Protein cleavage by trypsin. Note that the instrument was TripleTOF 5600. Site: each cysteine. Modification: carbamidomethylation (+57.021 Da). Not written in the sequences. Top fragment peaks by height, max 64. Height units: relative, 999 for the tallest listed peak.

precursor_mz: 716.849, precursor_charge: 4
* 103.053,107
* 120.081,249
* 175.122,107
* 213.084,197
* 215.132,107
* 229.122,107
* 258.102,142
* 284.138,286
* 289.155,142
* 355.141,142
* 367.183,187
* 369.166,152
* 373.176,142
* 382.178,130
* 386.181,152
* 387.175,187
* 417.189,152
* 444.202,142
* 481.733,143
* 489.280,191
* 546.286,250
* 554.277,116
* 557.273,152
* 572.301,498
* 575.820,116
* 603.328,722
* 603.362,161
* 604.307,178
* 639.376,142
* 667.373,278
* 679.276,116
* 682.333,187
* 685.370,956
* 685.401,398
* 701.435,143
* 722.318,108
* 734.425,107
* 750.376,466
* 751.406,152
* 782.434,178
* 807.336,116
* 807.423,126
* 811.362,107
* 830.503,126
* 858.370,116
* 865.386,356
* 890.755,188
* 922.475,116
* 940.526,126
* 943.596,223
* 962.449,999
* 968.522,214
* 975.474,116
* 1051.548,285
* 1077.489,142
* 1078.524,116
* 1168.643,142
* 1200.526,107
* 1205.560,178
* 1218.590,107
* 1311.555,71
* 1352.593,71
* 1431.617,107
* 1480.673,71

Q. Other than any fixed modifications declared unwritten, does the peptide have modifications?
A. No, none.

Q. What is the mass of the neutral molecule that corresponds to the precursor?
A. 2863.367 Da, where the mass equals 4 times (m/z − 1.00728).

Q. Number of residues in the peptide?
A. 27 residues in total.

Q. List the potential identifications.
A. KASGDLIPWTVSEQFQDPDFGGLSGGR
Confidence: high, 99%

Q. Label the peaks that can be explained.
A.
120.08 Imm-F
175.12 y1
367.18 y8-NH3++
373.18 SGDL internal
481.73 y10++
489.28 y5
572.30 b6
575.82 b11-H2O++
603.33 y7
667.37 b7-H2O
685.40 b7
750.38 y8
782.43 b8
940.53 a9
968.52 b9
1051.55 b10-H2O
1077.49 y11
1168.64 b11
1205.56 y12
1480.67 y14